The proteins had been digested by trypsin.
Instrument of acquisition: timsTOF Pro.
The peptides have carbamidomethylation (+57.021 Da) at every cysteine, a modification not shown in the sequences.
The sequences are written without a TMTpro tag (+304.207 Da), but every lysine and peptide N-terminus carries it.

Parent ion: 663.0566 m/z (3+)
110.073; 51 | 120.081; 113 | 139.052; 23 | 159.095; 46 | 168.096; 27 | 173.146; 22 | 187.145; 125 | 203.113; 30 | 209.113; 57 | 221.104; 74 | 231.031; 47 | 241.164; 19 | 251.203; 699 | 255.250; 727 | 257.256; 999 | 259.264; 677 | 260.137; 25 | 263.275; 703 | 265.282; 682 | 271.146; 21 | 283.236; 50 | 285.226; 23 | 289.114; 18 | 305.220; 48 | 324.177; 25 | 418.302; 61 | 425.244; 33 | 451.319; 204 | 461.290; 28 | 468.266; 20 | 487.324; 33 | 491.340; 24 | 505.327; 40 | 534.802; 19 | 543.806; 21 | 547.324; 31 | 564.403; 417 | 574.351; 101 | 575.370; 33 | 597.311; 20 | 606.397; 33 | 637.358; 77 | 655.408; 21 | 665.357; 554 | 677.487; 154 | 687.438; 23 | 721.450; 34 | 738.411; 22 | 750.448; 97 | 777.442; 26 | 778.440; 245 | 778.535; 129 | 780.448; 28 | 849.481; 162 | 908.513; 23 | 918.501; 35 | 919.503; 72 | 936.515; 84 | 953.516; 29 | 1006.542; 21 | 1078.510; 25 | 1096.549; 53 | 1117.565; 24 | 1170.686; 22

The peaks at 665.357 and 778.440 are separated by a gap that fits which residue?
Observed 113.083, residue mass 113.084, matched to leucine or isoleucine (L/I).

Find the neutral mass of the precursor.
1986.148 Da. Working: subtract the proton mass 1.00728 from the m/z, then multiply by 3.

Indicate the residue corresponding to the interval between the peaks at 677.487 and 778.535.
The two peaks differ by 101.048; this matches threonine (T), residue mass 101.048.

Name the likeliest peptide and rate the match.
1. LSCLASCLTLLK	confident, 99%

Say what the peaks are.
451.319 -> y1+ +K; 564.403 -> y2+ +L; 677.487 -> y3+ +L; 778.535 -> y4+ +T; 418.302 -> b1+ +L; 505.327 -> b2+ +S; 665.357 -> b3+ +C; 778.440 -> b4+ +L; 849.481 -> b5+ +A; 936.515 -> b6+ +S; 1096.549 -> b7+ +C; 487.324 -> b2-H2O+; 918.501 -> b6-H2O+; 637.358 -> a3+; 750.448 -> a4+; 908.513 -> a6+

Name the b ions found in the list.
b1, b2, b3, b4, b5, b6 and b7.

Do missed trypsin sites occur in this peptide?
Zero.

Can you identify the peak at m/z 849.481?
m/z: 849.481 | Ion: b5+ | Description: the first 5 residues (LSCLA), charge 1+